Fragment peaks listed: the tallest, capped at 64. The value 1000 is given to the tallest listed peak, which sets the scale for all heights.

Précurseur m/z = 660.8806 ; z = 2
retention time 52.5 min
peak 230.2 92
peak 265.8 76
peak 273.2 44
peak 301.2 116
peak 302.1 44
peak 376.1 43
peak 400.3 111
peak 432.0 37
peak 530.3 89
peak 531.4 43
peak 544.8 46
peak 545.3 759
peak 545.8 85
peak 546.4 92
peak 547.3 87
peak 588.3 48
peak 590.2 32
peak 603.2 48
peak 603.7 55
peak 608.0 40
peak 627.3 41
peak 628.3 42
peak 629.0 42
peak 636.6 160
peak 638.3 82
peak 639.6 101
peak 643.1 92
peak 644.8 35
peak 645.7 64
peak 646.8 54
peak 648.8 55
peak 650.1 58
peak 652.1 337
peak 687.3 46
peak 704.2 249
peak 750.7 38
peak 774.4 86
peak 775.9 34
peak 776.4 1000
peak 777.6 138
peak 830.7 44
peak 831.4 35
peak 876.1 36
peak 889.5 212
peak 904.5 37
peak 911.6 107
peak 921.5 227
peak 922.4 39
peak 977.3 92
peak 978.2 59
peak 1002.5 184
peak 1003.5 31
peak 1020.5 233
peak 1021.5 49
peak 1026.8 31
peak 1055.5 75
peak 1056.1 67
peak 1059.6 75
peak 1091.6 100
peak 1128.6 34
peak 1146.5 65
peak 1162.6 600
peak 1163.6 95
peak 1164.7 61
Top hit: (+229.16)-AVFNDILGSR (99%)
Modifications: a TMT 6/10/11-plex tag on the N-terminus
Theoretical neutral mass: 1319.7400 Da
Error: +5.0 ppm
Explained intensity: 52%
Backbone bonds with an ion: 8 of 9
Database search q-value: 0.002
Taxon: Escherichia coli
Precursor neutral mass: 1319.747 Da
Cleavage: one end was not made by the enzyme
Annotation:
* 545.3 = y5
* 774.4 = y7 +ND
* 921.5 = y8 +F
* 1020.5 = y9 +V
* 301.2 = b1 +(+229.16)-A
* 400.3 = b2 +V
* 547.3 = b3 +F
* 776.4 = b5 +ND
* 889.5 = b6 +I
* 1002.5 = b7 +L
* 1059.6 = b8 +G
* 1146.5 = b9 +S
* 530.3 = b3-NH3
* 1128.6 = b9-H2O
* 652.1 = parent-H2O^2
* 777.6 = b5 iso1
* 922.4 = y8 iso1
* 1021.5 = y9 iso1

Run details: Species of origin: Escherichia coli. Recorded for this sample: strain: DH5-alpha; material: cell lysate digest; medium: LB broth. Digestion: trypsin. Spectra were acquired by CID fragmentation; the instrument was Orbitrap Fusion. Fragments were measured at unit resolution, so match them within 0.5 m/z.